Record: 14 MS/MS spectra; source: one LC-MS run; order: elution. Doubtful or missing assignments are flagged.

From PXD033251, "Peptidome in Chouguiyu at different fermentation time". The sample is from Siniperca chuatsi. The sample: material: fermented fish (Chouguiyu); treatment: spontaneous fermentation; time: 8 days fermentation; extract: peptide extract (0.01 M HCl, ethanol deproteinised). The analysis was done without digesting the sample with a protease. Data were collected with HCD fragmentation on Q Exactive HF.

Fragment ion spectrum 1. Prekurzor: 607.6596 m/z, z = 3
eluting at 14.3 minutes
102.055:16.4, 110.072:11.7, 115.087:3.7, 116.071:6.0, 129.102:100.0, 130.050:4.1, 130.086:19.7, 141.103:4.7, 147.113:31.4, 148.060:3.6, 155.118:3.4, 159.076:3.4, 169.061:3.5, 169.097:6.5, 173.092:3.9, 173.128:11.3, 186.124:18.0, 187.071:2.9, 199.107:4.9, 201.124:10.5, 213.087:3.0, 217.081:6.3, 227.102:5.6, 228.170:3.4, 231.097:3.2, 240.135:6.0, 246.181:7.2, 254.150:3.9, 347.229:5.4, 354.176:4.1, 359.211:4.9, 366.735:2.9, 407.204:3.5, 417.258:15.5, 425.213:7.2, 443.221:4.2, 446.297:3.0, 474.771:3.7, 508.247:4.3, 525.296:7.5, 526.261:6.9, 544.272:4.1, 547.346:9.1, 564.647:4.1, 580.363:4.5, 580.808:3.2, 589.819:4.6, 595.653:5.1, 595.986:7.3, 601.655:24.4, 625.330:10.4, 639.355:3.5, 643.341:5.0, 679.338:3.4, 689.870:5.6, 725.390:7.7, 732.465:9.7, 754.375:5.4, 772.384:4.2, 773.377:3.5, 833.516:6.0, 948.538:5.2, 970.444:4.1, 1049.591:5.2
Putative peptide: EGGKATVETDTGKTVTVK
Confidence: 99%
Error: +2.3 ppm | Share of listed intensity explained: 82%
Peak annotations: y1 +K at 147.113, y2 +V at 246.181, y3 +T at 347.229, y4 +V at 446.297, y5 +T at 547.346, y7 +GK at 732.465, y7^2+ at 366.735, y8 +T at 833.516, y8^2+ at 417.258, y9 +D at 948.538, y9^2+ at 474.771, y10 +T at 1049.591, y10^2+ at 525.296, y11^2+ +E at 589.819, y12^2+ +V at 639.355, y13^2+ +T at 689.870, y14^2+ +A at 725.390, y17^3+ +GGK at 564.647, b2 +EG at 187.071, b5 +GKA at 443.221, b6 +T at 544.272, b7 +V at 643.341, b8 +E at 772.384, y1-H2O at 129.102, y1-NH3 at 130.086, y2-H2O at 228.170, y11-H2O^2+ at 580.808, b2-H2O at 169.061, b4-H2O at 354.176, b5-H2O at 425.213, b6-H2O at 526.261, b7-H2O at 625.330, b8-H2O at 754.375, b10-H2O at 970.444, b14-H2O^2+ at 679.338, a1 at 102.055, a2 at 159.076, precursor-H2O^3+ at 601.655, internal AT at 173.092, internal TV-CO at 173.128, internal GK at 186.124, internal TV at 201.124, internal ET-H2O at 213.087, internal TD at 217.081, internal ET at 231.097

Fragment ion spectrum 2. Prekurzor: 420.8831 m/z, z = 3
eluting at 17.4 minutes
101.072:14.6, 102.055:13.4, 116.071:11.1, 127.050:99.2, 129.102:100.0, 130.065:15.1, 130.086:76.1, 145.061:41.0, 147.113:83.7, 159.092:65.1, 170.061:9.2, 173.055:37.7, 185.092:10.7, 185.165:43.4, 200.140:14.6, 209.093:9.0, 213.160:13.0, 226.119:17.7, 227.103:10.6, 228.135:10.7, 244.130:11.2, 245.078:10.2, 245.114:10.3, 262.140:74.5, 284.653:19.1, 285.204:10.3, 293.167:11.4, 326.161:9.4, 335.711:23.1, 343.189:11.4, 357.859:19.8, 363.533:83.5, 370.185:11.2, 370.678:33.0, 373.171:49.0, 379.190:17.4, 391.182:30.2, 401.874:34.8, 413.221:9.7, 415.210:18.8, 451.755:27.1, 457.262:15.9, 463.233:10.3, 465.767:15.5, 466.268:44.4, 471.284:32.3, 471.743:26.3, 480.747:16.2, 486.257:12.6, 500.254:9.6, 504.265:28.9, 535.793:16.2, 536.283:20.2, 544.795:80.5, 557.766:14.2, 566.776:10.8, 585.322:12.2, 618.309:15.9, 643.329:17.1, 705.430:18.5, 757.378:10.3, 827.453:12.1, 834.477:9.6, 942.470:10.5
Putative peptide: GDWRKNIEDK
Confidence: 99%
Error: +1.3 ppm | Share of listed intensity explained: 68% | Protein: Troponin I (B9VJM2) | Position in protein: 152-161
Peak annotations: y1 +K at 147.113, y2 +D at 262.140, y3 +E at 391.182, y4 +I at 504.265, y5 +N at 618.309, y7^2+ +RK at 451.755, y8^2+ +W at 544.795, y8^3+ at 363.533, y9^3+ +D at 401.874, b2 +GD at 173.055, b5 +WRK at 643.329, b6 +N at 757.378, b6^2+ at 379.190, b8^2+ +IE at 500.254, b9^2+ +D at 557.766, y1-H2O at 129.102, y1-NH3 at 130.086, y2-H2O at 244.130, y2-NH3 at 245.114, y3-H2O at 373.171, y4-H2O at 486.257, y8-H2O^2+ at 535.793, y8-NH3^2+ at 536.283, b6-H2O^2+ at 370.185, b6-NH3^2+ at 370.678, a2 at 145.061, precursor-NH3^3+ at 415.210, internal NI-CO at 200.140, internal NI at 228.135, internal ED at 245.078, internal RK at 285.204, internal WR at 343.189, internal WRK at 471.284, internal WRKN at 585.322, immonium E at 102.055, immonium W at 159.092

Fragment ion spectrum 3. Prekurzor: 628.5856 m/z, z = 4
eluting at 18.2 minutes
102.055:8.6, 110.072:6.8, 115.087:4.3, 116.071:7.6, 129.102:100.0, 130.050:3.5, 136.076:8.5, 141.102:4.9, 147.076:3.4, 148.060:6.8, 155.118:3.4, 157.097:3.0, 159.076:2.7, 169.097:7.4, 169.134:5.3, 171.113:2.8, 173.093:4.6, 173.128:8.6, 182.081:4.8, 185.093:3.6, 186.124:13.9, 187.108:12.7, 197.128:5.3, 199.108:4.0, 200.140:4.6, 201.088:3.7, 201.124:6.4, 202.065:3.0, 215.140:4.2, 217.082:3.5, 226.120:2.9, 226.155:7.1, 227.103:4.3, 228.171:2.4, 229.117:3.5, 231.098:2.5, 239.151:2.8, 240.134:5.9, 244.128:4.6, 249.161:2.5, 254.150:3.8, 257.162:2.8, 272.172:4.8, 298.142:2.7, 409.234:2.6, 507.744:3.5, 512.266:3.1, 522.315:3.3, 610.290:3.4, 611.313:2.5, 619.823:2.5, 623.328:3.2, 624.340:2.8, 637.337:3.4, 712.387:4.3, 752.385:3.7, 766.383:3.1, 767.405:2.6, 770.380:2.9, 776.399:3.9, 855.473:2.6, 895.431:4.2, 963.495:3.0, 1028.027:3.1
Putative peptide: GKATVETDTGKTVTVKEEDIHPR
Confidence: 99%
Error: +6.2 ppm | Share of listed intensity explained: 24%
Peak annotations: y2 +PR at 272.172, y3 +H at 409.234, y4 +I at 522.315, y5 +D at 637.337, y6 +E at 766.383, y7 +E at 895.431, y8^2+ +K at 512.266, y12^2+ at 712.387, y15^2+ +TGK at 855.473, y17^2+ +TD at 963.495, y18^2+ +E at 1028.027, y20^3+ +TV at 752.385, b2 +GK at 186.124, b3 +A at 257.162, b2-NH3 at 169.097, b3-H2O at 239.151, b3-NH3 at 240.134, immonium E at 102.055, immonium H at 110.072

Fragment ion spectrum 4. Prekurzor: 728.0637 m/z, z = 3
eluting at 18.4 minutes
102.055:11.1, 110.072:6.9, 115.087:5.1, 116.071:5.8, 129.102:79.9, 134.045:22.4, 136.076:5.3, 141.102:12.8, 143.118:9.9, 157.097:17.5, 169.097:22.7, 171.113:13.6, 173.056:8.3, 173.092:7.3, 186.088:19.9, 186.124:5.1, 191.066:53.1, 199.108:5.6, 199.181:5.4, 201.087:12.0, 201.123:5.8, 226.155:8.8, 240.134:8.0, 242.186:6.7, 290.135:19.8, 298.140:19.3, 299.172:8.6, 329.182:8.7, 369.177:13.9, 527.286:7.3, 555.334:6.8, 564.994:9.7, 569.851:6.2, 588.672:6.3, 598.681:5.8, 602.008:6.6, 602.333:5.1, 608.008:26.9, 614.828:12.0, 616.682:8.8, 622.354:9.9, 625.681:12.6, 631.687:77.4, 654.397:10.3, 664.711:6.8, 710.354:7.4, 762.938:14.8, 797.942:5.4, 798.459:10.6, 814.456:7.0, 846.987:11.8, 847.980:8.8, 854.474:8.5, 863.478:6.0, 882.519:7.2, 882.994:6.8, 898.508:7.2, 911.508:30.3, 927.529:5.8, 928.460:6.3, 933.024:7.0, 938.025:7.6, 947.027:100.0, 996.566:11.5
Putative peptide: ANLKQVKKEVKEEPAEAVGD
Confidence: 99%
Error: +2.4 ppm | Share of listed intensity explained: 40% | Protein: Troponin I (B9VJM2) | Position in protein: 134-153
Peak annotations: y1 +D at 134.045, y2 +G at 191.066, y3 +V at 290.135, b2 +AN at 186.088, b3 +L at 299.172, b6 +KQV at 654.397, b10^2+ at 569.851, b13^2+ +KEE at 762.938, b15^2+ +PA at 846.987, b16^2+ +E at 911.508, b17^2+ +A at 947.027, b18^2+ +V at 996.566, y2-H2O at 173.056, b17-H2O^2+ at 938.025, internal EPA at 298.140, internal PAEA at 369.177, immonium E at 102.055

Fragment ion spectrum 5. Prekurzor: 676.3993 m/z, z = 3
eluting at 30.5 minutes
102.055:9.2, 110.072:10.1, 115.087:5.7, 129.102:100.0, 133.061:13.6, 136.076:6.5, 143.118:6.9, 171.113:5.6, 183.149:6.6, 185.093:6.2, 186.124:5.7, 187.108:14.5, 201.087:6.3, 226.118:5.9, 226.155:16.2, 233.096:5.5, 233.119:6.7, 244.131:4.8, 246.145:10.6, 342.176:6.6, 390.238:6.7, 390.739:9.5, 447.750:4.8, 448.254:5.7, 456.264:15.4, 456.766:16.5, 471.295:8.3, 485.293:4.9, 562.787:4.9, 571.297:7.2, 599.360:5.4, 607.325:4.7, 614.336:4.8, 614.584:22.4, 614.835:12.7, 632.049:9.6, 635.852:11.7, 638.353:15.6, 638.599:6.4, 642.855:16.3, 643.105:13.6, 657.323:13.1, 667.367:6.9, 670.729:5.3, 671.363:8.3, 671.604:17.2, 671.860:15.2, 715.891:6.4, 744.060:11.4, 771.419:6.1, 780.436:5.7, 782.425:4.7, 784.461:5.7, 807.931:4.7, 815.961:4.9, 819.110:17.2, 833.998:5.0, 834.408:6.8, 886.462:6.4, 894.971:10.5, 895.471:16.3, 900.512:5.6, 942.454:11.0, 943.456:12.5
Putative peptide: KVGKADKEIEDLKIKVVD
Confidence: 90%
Error: +4.3 ppm | Share of listed intensity explained: 10% | Protein: Troponin I (B9VJM2) | Position in protein: 81-98
Peak annotations: y2 +VD at 233.119, y16^2+ at 900.512, b6 at 599.360, b9^2+ +KEI at 485.293, b11^2+ +ED at 607.325, b14^2+ +LKI at 784.461, y8-NH3^2+ at 456.766, precursor-NH3^3+ at 670.729, immonium E at 102.055

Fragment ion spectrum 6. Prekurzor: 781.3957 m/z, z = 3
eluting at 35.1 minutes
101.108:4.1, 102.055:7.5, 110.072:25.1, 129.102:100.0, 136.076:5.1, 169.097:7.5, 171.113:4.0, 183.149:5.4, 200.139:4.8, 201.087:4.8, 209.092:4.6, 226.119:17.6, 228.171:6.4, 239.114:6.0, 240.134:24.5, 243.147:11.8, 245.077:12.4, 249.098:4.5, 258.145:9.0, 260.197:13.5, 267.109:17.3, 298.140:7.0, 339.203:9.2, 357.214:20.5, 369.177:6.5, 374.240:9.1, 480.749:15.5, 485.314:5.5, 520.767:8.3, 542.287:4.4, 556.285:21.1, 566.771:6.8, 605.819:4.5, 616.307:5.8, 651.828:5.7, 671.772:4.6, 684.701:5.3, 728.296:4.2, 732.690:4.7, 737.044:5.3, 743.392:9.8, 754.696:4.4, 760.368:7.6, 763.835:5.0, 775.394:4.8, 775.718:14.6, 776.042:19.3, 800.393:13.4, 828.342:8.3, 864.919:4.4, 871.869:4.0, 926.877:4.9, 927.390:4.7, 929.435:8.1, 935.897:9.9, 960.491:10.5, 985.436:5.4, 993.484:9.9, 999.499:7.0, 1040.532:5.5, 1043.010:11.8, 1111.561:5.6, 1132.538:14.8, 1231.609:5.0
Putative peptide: KEVKEEPAEAVGDWRKNIED
Confidence: 90%
Error: +4.4 ppm | Share of listed intensity explained: 50% | Protein: Troponin I (B9VJM2) | Position in protein: 141-160
Peak annotations: y7 at 960.491, y7^2+ at 480.749, y9 +GD at 1132.538, y9^2+ at 566.771, y10 +V at 1231.609, y10^2+ at 616.307, y11^2+ +A at 651.828, y14^2+ +PAE at 800.393, y15^2+ +E at 864.919, y16^2+ +E at 929.435, y17^2+ +K at 993.484, y18^2+ +V at 1043.010, b2 +KE at 258.145, b3 +V at 357.214, b4 +K at 485.314, b6 +EE at 743.392, b9 +PAE at 1040.532, b9^2+ at 520.767, b10 +A at 1111.561, b10^2+ at 556.285, b11^2+ +V at 605.819, y2-H2O at 245.077, b2-H2O at 240.134, b3-H2O at 339.203, a1 at 101.108, precursor-H2O^3+ at 775.394, precursor-NH3^3+ at 775.718, internal PA at 169.097, internal AV at 171.113, internal AE at 201.087, internal VK at 228.171, internal KN at 243.147, internal EPA at 298.140, internal PAEA at 369.177, immonium E at 102.055

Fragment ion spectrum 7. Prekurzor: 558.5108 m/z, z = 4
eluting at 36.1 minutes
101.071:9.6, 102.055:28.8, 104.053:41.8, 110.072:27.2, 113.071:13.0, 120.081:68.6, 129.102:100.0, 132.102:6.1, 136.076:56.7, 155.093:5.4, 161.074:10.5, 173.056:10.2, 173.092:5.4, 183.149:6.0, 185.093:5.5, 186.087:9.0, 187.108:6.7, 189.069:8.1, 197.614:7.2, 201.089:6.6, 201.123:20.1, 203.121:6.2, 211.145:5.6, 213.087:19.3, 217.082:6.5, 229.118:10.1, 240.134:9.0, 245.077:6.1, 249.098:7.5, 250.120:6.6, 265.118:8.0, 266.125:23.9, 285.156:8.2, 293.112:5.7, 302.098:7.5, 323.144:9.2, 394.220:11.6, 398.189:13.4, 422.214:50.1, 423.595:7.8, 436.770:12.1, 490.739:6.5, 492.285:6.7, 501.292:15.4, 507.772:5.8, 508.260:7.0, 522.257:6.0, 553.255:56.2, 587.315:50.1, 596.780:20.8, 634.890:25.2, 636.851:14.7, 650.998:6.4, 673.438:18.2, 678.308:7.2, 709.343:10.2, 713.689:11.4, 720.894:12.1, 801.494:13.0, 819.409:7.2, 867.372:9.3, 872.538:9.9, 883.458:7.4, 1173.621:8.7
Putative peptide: NYKVEEEFPDLSKHNNHM
Confidence: 60%
Peak annotations: y7 at 867.372, y8^2+ +L at 490.739, y10^2+ +PD at 596.780, y10^3+ at 398.189, a2 at 250.120, immonium E at 102.055, immonium M at 104.053, immonium H at 110.072, immonium F at 120.081, immonium Y at 136.076

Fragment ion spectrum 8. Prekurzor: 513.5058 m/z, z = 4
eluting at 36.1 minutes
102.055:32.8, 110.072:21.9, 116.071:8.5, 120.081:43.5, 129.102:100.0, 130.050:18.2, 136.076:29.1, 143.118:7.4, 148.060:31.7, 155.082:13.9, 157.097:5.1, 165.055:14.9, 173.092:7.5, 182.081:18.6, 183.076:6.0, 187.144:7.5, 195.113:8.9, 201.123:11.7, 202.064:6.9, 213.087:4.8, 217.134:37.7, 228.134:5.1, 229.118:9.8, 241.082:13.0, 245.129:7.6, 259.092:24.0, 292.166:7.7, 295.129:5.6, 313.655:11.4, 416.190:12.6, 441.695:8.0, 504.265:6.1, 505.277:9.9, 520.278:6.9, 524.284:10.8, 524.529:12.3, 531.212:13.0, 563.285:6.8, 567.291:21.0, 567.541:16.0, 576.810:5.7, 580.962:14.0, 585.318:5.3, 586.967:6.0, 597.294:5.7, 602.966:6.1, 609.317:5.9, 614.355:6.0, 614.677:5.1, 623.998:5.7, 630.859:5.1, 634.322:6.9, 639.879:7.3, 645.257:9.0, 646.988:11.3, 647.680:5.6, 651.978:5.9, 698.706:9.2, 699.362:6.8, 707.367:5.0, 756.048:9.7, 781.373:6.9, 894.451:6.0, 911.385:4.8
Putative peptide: PFGNTHNNFKLNYKVEE
Confidence: 99%
Error: +1.6 ppm | Share of listed intensity explained: 41% | Protein: creatine kinase (C7ASM1) | Position in protein: 2-18
Peak annotations: y1 +E at 148.060, y4 +KVE at 504.265, y6 +NY at 781.373, y7 +L at 894.451, y9^2+ +FK at 585.318, y11^2+ +NN at 699.362, y15^3+ at 602.966, y16^3+ +F at 651.978, b2 +PF at 245.129, b4 +GN at 416.190, b8^2+ at 441.695, y1-H2O at 130.050, y2-H2O at 259.092, y9-NH3^2+ at 576.810, a2 at 217.134, internal NYKV at 505.277, internal YKVE at 520.278, immonium E at 102.055, immonium H at 110.072, immonium F at 120.081, immonium Y at 136.076

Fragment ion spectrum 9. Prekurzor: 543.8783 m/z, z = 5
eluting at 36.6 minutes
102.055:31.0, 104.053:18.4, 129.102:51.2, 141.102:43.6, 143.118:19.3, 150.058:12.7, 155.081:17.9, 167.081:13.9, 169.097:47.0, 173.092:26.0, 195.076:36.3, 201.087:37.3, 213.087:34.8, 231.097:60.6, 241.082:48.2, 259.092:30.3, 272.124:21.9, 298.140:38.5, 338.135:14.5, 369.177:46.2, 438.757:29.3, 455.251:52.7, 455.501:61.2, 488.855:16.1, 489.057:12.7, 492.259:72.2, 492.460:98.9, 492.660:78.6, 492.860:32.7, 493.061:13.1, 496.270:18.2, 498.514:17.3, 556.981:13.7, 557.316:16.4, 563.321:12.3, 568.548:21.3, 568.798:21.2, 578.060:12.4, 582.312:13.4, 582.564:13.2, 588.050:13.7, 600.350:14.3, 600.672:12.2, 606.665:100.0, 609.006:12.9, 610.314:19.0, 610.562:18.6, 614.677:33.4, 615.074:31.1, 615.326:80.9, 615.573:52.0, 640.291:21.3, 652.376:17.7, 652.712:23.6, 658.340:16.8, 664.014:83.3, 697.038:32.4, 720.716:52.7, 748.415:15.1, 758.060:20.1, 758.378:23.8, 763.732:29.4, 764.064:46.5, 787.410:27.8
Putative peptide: EEPAEAVGDWRKNIEDKADRKKM
Confidence: 99%
Error: +3.9 ppm | Share of listed intensity explained: 50% | Protein: Troponin I (B9VJM2) | Position in protein: 145-167
Peak annotations: y1 +M at 150.058, y6 at 748.415, y7^2+ +K at 438.757, y8^2+ +D at 496.270, y14^3+ at 606.665, y16^3+ +GD at 664.014, y17^3+ +V at 697.038, y18^3+ +A at 720.716, y19^3+ +E at 763.732, y20^3+ +A at 787.410, y21^5+ +P at 492.259, b2 +EE at 259.092, b2-H2O at 241.082, b3-H2O at 338.135, a1 at 102.055, a2 at 231.097, internal AEA at 272.124, internal EPA at 298.140, internal PAEA at 369.177, immonium M at 104.053, y21^5+ isotope at 492.460, y21^5+ 2nd isotope at 492.660, y21^5+ 3rd isotope at 492.860, y19^3+ isotope at 764.064

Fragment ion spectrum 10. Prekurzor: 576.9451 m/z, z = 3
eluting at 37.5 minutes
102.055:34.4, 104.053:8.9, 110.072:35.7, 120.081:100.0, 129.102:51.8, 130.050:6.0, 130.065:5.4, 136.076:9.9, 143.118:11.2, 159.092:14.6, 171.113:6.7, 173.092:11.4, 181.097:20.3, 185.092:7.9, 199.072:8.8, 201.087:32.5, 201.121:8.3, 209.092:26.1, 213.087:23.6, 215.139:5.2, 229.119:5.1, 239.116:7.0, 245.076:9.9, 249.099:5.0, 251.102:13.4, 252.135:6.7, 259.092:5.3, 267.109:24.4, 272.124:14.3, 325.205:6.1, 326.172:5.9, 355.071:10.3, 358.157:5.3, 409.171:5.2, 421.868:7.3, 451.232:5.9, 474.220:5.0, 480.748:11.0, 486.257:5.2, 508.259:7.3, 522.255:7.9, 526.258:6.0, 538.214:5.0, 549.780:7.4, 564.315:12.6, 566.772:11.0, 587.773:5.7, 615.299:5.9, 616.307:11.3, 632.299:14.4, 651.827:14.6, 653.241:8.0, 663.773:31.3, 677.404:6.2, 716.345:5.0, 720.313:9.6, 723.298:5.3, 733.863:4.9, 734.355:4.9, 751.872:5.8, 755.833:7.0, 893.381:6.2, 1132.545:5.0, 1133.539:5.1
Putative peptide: EPAEAVGDWRKNIED
Confidence: 99%
Error: +1.2 ppm | Share of listed intensity explained: 23% | Protein: Troponin I (B9VJM2) | Position in protein: 146-160
Peak annotations: y7^2+ at 480.748, y9 +GD at 1132.545, y9^2+ at 566.772, y10^2+ +V at 616.307, y11^2+ +A at 651.827, y12^2+ +E at 716.345, y13^2+ +A at 751.872, b13^2+ at 733.863, y2-H2O at 245.076, y3-H2O at 358.157, b2-H2O at 209.092, b4-H2O at 409.171, a1 at 102.055, internal AEA at 272.124, immonium W at 159.092, y9 isotope at 1133.539

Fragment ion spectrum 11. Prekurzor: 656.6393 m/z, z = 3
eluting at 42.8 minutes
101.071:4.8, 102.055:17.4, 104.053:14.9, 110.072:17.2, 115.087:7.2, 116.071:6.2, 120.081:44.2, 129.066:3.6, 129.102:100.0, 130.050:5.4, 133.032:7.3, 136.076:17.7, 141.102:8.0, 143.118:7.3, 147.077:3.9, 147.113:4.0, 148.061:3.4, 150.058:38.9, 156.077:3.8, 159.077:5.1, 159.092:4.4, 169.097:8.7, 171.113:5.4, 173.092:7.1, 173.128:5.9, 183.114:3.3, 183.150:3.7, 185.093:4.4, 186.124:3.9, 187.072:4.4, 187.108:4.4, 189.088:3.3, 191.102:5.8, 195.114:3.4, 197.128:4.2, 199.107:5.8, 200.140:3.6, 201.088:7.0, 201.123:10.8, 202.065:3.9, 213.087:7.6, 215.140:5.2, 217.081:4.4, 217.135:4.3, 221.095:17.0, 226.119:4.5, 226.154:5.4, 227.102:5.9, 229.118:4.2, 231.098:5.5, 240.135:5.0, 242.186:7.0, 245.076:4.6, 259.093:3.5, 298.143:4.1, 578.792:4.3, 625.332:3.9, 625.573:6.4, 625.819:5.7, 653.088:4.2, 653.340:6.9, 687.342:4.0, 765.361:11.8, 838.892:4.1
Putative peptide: LKAGDSDGDGKIGADEFAAM
Confidence: 90%
Error: +0.9 ppm | Share of listed intensity explained: 28% | Protein: Parvalbumin (D2KQG1) | Position in protein: 87-106
Peak annotations: y1 +M at 150.058, y2 +A at 221.095, b2 +LK at 242.186, b16^2+ at 765.361, b17^2+ +F at 838.892, immonium E at 102.055, immonium M at 104.053, immonium F at 120.081

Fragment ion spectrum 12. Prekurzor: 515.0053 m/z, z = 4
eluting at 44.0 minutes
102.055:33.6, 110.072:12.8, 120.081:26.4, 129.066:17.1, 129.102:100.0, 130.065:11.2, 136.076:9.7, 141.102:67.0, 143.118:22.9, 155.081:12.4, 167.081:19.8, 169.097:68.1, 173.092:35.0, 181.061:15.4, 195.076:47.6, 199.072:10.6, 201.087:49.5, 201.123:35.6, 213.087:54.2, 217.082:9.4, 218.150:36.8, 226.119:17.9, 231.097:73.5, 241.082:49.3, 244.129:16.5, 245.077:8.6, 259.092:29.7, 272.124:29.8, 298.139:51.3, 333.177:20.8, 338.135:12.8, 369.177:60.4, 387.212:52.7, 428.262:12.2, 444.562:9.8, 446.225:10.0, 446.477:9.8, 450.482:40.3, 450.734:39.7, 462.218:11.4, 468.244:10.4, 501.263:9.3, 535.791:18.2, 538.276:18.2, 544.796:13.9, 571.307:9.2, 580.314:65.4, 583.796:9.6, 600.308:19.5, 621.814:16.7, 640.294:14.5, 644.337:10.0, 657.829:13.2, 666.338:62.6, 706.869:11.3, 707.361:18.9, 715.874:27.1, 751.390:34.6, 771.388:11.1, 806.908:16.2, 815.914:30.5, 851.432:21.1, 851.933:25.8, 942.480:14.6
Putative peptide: EEPAEAVGDWRKNIEDKA
Confidence: 99%
Error: +2.9 ppm | Share of listed intensity explained: 69% | Protein: Troponin I (B9VJM2) | Position in protein: 145-162
Peak annotations: y2 +KA at 218.150, y3 +D at 333.177, y4 +E at 462.218, y9^2+ at 580.314, y9^3+ at 387.212, y11^2+ +GD at 666.338, y11^3+ at 444.562, y12^2+ +V at 715.874, y13^2+ +A at 751.390, y13^3+ at 501.263, y14^2+ +E at 815.914, y15^2+ +A at 851.432, y16^3+ +P at 600.308, y16^4+ at 450.482, b2 +EE at 259.092, y2-NH3 at 201.123, y9-H2O^2+ at 571.307, y11-NH3^2+ at 657.829, y12-H2O^2+ at 706.869, y12-NH3^2+ at 707.361, y14-H2O^2+ at 806.908, b2-H2O at 241.082, b3-H2O at 338.135, a1 at 102.055, a2 at 231.097, internal PA-CO at 141.102, internal PA at 169.097, internal AE-CO at 173.092, internal AE at 201.087, internal ED-CO at 217.082, internal DK at 244.129, internal ED at 245.077, internal AEA at 272.124, internal EPA at 298.139, internal PAEA at 369.177, internal PAEAV at 468.244, y16^4+ isotope at 450.734, y15^2+ isotope at 851.933

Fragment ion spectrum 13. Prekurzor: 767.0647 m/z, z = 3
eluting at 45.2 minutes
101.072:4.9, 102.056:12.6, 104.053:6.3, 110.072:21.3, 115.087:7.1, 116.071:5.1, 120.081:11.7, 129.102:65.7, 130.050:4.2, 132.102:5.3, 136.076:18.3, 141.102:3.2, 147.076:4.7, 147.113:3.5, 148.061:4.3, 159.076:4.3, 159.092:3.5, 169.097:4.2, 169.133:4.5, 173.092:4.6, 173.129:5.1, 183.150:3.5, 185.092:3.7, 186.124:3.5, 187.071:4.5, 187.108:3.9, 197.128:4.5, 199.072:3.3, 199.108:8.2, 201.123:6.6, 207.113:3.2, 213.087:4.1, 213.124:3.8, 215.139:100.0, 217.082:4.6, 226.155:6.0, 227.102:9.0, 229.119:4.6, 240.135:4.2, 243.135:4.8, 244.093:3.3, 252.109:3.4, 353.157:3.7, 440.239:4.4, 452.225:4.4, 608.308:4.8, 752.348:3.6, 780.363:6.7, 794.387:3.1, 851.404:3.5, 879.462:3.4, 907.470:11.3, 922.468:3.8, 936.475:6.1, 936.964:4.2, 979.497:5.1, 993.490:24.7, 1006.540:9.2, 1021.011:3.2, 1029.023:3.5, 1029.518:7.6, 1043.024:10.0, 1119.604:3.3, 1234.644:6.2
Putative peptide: YASGRTTGIVLDAGDGVTHNVPV
Confidence: 90%
Error: +5.1 ppm | Share of listed intensity explained: 49% | Protein: Skeletal muscle alpha-actin (Q6TKP3) | Position in protein: 145-167
Peak annotations: y2 +PV at 215.139, b8 at 794.387, b9 +I at 907.470, b10 +V at 1006.540, b11 +L at 1119.604, b12 +D at 1234.644, b19^2+ at 936.475, b20^2+ +N at 993.490, b21^2+ +V at 1043.024, y2-H2O at 197.128, a2 at 207.113, internal AS at 159.076, internal VT-CO at 173.129, internal DA at 187.071, internal VT at 201.123, internal LD at 229.119, internal DAG at 244.093, internal HN at 252.109, internal THN at 353.157, internal VTHN at 452.225, immonium H at 110.072, immonium Y at 136.076

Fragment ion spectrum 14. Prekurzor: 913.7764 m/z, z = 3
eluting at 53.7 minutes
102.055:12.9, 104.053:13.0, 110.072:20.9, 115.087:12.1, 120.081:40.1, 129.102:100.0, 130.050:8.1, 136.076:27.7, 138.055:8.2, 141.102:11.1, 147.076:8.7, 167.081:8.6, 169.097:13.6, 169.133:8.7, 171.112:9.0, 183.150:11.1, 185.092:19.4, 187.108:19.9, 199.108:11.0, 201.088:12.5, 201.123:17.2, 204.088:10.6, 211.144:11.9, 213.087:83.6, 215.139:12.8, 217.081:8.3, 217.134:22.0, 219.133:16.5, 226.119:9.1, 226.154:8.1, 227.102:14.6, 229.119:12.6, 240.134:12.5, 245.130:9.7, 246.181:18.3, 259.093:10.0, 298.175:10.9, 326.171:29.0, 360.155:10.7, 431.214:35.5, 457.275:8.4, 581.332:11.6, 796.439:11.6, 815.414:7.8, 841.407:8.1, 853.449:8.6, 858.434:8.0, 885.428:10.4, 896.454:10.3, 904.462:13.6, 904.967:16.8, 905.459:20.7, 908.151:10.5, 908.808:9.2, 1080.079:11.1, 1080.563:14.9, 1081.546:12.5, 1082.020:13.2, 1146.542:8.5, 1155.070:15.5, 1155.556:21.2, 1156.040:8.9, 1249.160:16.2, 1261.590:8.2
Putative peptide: PFGNTHNNFKLNYKVEEEFPDLS
Confidence: 60%
Peak annotations: y2 +LS at 219.133, y4 +PD at 431.214, b2 +PF at 245.130, b19^2+ at 1155.070, y2-H2O at 201.123, b19-NH3^2+ at 1146.542, a2 at 217.134, internal PDL at 326.171, internal FPD at 360.155, immonium E at 102.055, immonium H at 110.072, immonium F at 120.081, immonium Y at 136.076